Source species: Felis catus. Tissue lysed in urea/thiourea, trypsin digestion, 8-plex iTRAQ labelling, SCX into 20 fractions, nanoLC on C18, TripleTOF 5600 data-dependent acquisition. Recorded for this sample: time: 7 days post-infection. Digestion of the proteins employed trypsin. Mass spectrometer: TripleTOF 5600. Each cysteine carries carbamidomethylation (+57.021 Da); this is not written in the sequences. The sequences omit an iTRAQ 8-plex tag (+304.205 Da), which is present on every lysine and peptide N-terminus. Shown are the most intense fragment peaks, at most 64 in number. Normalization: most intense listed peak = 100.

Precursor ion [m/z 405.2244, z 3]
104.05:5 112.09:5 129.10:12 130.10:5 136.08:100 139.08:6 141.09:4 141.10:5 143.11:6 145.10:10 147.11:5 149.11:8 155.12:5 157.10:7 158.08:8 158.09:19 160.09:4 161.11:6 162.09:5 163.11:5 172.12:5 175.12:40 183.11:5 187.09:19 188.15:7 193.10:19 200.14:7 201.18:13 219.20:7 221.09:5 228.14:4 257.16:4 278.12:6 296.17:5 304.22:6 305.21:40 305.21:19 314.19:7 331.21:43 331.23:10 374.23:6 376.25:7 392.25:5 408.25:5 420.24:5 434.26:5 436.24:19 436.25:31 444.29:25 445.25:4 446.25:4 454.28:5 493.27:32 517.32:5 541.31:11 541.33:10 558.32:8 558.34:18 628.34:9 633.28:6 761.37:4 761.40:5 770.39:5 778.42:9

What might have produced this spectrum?
MGYNIGVR
Estimated probability: 99%

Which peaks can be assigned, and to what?
175.12 y1, 331.21 y3, 444.29 y4, 558.34 y5, 778.42 y7, 436.25 b1, 493.27 b2, 770.39 b4, 158.09 y1-NH3, 257.16 y2-NH3, 314.19 y3-NH3, 541.31 y5-NH3, 761.40 y7-NH3, 408.25 a1, 628.34 a3, 129.10 GV-CO internal, 157.10 GV internal, 278.12 YN internal, 104.05 imm(M), 112.09 imm(R-NH3), 136.08 imm(Y)